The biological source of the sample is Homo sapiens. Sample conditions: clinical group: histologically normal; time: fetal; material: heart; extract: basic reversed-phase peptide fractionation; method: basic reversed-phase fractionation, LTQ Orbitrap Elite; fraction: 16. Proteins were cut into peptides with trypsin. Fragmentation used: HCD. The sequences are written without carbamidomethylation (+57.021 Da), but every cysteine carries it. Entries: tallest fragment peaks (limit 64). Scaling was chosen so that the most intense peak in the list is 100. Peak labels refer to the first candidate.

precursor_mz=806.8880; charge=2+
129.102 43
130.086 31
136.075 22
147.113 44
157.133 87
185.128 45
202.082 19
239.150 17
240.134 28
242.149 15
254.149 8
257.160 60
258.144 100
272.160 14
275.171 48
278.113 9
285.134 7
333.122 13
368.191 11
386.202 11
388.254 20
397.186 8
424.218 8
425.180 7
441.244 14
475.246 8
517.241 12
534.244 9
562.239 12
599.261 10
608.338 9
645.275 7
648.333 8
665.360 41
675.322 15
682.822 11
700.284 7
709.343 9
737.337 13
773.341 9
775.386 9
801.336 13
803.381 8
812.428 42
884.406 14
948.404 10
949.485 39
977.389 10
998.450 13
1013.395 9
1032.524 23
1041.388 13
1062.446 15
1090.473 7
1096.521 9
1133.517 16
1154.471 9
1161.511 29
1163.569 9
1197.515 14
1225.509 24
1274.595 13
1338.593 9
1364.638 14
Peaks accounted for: 147.113 (y1 +K), 275.171 (y2 +Q), 388.254 (y3 +I), 608.338 (y5 +GY), 665.360 (y6 +G), 812.428 (y7 +F), 949.485 (y8 +H), 475.246 (y8++), 1096.521 (y9 +M[Oxidation]), 185.128 (b2 +AL), 272.160 (b3 +S), 386.202 (b4 +N), 517.241 (b5 +M), 801.336 (b7 +M[Oxidation]H), 948.404 (b8 +F), 1062.446 (b10 +GG), 1225.509 (b11 +Y), 1338.593 (b12 +I), 129.102 (y1-H2O), 130.086 (y1-NH3), 257.160 (y2-H2O), 258.144 (y2-NH3), 648.333 (y6-NH3), 1032.524 (y9-CH4SO), 1163.569 (y10-CH4SO), 1364.638 (y12-CH4SO), 254.149 (b3-H2O), 368.191 (b4-H2O), 737.337 (b7-CH4SO), 884.406 (b8-CH4SO), 998.450 (b10-CH4SO), 1161.511 (b11-CH4SO), 1274.595 (b12-CH4SO), 157.133 (a2), 773.341 (a7), 1197.515 (a11), 202.082 (int SN), 242.149 (int IQ), 278.113 (int GGY), 285.134 (int HF), 333.122 (int SNM), 425.180 (int FGGY), 136.075 (imm(Y))
Best candidate: ALSNMM[Oxidation]HFGGYIQK (prob. 0.99)
Modified residues: oxidation on M6 | Monoisotopic mass: 1611.7538 Da | Matched intensity: 81% | Bond coverage: 12 of 13 | Protein match: Troponin T, cardiac muscle (TNNT2, P45379) | Residues: 187-200 | Organism: Homo sapiens